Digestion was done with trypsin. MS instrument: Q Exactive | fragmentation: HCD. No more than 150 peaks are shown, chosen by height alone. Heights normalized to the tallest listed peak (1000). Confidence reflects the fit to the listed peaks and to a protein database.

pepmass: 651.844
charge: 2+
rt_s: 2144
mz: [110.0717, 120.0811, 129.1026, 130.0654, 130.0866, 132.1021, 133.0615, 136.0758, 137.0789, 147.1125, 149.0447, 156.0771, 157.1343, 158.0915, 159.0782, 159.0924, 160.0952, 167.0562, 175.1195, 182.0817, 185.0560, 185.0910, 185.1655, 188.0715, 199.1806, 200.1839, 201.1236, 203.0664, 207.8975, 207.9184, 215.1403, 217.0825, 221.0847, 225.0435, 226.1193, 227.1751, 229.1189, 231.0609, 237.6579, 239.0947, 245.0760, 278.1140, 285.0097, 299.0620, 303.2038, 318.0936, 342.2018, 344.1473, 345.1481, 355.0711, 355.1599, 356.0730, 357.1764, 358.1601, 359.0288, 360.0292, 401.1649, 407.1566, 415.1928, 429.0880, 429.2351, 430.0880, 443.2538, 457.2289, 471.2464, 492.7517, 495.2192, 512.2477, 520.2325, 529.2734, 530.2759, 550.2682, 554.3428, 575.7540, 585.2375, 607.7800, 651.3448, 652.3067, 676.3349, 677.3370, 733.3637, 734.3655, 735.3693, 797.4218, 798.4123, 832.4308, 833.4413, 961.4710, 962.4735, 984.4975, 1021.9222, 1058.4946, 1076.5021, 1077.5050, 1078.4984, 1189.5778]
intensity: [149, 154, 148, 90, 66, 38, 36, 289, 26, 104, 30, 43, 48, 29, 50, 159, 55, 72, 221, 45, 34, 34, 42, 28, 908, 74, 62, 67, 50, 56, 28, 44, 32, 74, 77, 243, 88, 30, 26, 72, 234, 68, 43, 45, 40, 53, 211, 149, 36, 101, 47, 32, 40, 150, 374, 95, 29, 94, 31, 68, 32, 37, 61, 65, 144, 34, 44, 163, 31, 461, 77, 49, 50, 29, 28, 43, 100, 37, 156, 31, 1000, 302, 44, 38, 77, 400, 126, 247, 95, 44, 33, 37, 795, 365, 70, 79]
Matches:
1. IIDEVGFPQER, secure
Modified residues: none
Calculated monoisotopic mass: 1301.6616 Da
Intensity explained: 65%
Precursor neutral mass: 1301.673 Da
Stretches of unproven order: P8-E10
Identified fragments: 120.0811 -> imm. F, 158.0915 -> y1-NH3, 175.1195 -> y1, 199.1806 -> a2, 200.1839 -> a2 iso1, 201.1236 -> int. ID-CO, 217.0825 -> int. DE-CO, 226.1193 -> int. PQ, 227.1751 -> b2, 229.1189 -> int. ID, 245.0760 -> int. DE, 342.2018 -> b3, 344.1473 -> int. DEV, 345.1481 -> int. DEV iso1, 355.1599 -> int. PQE, 358.1601 -> int. IDE, 401.1649 -> int. DEVG, 415.1928 -> y3-NH3, 457.2289 -> int. IDEV, 471.2464 -> b4, 512.2477 -> y4-NH3, 529.2734 -> y4, 530.2759 -> y4 iso1, 676.3349 -> y5, 677.3370 -> y5 iso1, 733.3637 -> y6, 734.3655 -> y6 iso1, 735.3693 -> y6 iso2, 832.4308 -> y7, 833.4413 -> y7 iso1, 961.4710 -> y8, 962.4735 -> y8 iso1, 1058.4946 -> y9-H2O, 1076.5021 -> y9, 1077.5050 -> y9 iso1, 1189.5778 -> y10